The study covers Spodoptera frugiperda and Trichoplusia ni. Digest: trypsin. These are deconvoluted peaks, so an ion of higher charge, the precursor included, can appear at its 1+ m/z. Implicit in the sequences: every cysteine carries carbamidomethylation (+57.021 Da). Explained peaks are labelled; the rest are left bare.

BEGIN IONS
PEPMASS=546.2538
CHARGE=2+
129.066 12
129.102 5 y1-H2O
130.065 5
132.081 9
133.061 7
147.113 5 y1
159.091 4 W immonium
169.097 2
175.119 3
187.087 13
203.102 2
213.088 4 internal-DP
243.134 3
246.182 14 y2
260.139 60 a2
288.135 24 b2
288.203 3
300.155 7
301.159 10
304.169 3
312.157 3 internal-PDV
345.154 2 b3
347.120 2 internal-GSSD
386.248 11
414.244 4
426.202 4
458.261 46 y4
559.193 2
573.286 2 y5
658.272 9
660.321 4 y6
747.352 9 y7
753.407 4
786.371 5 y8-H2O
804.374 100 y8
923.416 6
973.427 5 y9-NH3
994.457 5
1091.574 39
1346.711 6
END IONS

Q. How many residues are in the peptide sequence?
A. It has 10 residues.

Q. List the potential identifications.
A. TWGSSDPDVK (confidence 99%)

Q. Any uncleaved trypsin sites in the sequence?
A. None present.

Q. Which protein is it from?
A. pseudouridine 5'-phosphatase (LOC113499519, A0A7E5W5B2, Trichoplusia ni), residues 136 to 145.

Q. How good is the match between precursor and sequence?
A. Theoretical m/z = 546.2538, thus error = -0.1 ppm.